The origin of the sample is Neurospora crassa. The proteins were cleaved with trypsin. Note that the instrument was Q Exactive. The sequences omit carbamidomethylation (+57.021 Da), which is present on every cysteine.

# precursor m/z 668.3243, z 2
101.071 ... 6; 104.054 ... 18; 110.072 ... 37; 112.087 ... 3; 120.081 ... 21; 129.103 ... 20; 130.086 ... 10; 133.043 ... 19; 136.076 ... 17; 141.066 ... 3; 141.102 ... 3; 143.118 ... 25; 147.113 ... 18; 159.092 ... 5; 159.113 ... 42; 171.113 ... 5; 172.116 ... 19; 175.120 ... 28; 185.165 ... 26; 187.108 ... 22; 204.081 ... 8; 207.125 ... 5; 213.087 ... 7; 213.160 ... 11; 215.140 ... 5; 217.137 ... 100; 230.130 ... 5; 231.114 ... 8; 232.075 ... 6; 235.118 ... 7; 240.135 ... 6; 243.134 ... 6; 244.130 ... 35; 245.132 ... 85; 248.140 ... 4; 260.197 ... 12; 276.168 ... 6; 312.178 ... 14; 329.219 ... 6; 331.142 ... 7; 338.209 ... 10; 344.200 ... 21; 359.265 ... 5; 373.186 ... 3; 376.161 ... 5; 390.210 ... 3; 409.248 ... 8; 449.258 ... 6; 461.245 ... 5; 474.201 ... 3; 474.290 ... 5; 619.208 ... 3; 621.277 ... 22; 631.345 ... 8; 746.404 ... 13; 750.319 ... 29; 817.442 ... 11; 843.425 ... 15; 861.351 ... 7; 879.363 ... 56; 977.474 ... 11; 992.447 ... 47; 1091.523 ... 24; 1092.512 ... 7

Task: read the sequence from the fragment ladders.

The precursor at m/z 668.3243 with charge 2+ has a neutral mass of 1334.634 Da.

y ions, from the C-terminus, starting at water plus a proton (19.018):
y1 175.120: +156.102 = R
y2 276.168: +101.048 = T
y3 390.210: +114.042 = N
y4 461.245: +71.035 = A
y5 621.277: +160.032 = C(+57.02)
y6 750.319: +129.042 = E
y7 879.363: +129.044 = E
y8 992.447: +113.084 = L/I
y9 1091.523: +99.076 = V
The gap from the last y ion to the whole peptide (MH+) is 244.12, which corresponds to a gap that could be F + P, or L/I + M

b series, reading in from the N-terminus, initial value a proton (1.007):
b2 245.132: +244.125 = a gap that could be F + P, or L/I + M
b3 344.200: +99.068 = V

These steps get as far as {244.125}VLEECANTR, leaving the gaps open. L is written for L/I.

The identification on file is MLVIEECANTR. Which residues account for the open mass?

244.125 = ML (calculated 244.125)
Total: 1334.632 Da calculated, 1334.634 Da from the precursor.

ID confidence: 99%
Marked peaks:
  104.054 imm M
  112.087 imm R-17
  133.043 imm C(cam)
  175.120 y1
  185.165 LV-28 internal
  204.081 CA-28 internal
  213.160 LV internal
  215.140 IE-28 internal
  217.137 a2
  232.075 CA internal
  243.134 IE internal
  245.132 b2
  276.168 y2
  344.200 b3
  373.186 y3-17
  390.210 y3
  461.245 y4
  621.277 y5
  750.319 y6
  861.351 y7-18
  879.363 y7
  992.447 y8
  1091.523 y9